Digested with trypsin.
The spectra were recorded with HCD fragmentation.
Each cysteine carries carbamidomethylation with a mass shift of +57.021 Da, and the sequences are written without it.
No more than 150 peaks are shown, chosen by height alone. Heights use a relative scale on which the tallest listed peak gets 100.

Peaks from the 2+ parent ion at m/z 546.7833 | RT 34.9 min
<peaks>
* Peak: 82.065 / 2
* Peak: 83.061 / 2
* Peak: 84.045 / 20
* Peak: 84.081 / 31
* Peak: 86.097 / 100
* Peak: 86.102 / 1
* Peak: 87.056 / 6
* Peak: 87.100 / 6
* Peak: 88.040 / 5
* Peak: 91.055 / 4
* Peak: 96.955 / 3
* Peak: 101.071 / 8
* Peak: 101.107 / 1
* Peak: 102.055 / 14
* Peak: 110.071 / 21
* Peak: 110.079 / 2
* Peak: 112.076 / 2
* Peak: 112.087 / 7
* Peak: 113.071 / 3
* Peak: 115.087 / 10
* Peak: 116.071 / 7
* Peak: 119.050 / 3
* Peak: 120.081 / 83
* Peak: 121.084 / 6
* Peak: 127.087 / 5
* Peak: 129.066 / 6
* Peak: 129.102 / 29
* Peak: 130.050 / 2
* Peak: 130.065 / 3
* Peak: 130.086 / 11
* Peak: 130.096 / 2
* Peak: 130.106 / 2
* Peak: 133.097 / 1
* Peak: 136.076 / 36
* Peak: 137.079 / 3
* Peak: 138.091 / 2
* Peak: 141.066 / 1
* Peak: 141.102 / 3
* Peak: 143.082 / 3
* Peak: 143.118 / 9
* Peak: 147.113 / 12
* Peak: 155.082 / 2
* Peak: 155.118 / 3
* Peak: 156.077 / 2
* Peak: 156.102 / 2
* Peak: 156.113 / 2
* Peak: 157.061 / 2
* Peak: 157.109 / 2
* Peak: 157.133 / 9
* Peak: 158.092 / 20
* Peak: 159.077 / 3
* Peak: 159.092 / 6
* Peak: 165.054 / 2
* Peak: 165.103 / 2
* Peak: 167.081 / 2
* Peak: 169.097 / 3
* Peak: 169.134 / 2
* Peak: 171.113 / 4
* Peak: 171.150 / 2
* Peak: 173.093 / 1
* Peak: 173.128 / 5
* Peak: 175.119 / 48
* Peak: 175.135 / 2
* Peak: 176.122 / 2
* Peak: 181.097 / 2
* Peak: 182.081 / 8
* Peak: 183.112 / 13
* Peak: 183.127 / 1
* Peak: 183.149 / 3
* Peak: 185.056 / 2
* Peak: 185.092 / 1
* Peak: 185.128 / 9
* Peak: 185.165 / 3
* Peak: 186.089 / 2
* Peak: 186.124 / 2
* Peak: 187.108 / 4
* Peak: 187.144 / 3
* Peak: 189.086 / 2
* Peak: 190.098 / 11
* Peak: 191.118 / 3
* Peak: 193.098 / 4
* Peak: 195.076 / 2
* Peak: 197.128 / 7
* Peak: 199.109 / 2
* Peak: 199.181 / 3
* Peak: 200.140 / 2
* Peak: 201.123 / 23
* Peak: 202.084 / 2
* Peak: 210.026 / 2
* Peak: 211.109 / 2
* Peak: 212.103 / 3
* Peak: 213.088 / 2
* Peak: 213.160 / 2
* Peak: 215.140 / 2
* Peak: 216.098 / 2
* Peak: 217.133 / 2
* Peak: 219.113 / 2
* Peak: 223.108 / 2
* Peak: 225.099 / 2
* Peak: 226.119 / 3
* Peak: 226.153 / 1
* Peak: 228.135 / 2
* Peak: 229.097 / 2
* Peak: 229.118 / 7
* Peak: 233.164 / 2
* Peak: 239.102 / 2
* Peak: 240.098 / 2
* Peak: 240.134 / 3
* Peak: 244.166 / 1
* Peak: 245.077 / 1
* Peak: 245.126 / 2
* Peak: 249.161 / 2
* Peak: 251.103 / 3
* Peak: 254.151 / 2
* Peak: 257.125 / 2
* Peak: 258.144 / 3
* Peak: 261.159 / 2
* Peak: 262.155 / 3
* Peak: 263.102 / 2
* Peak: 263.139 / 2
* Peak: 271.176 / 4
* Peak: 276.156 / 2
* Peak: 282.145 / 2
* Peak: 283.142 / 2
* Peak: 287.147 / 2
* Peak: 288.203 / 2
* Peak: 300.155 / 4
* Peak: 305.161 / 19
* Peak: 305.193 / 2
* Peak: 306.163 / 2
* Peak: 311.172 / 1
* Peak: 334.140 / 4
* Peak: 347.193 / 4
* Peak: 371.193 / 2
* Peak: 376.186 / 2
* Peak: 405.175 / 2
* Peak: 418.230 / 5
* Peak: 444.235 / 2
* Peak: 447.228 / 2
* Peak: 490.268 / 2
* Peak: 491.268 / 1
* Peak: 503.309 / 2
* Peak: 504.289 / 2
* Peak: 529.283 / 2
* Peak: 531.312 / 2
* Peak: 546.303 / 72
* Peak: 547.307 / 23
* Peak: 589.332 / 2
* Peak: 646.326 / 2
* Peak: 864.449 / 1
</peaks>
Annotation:
84.045 → Imm-E-H2O
84.081 → Imm-K-NH3
86.097 → Imm-L/I
87.100 → Imm-L/I isotope
88.040 → Imm-D
101.107 → Imm-K
102.055 → a1+
120.081 → Imm-F
121.084 → Imm-F isotope
129.102 → y1-H2O+
130.086 → y1-NH3+
147.113 → y1+
201.123 → a2+
211.109 → b2-H2O+
229.118 → b2+
258.144 → y2-H2O+
276.156 → y2+
282.145 → b3-H2O+
300.155 → b3+
334.140 → internal AFD
347.193 → y3+
371.193 → internal DIAA
376.186 → internal FDI
418.230 → y4+
447.228 → b4+
531.312 → y5+
864.449 → y8+
Peptide matches:
#1 EVAFDIAAEK (prob. 99%)
Modifications: none; Chemical formula: C49H77N11O17; Theoretical neutral mass: 1091.5499 Da; Error: +2.0 ppm; Cleavages seen: 8 of 9; Measured neutral mass: 1091.552 Da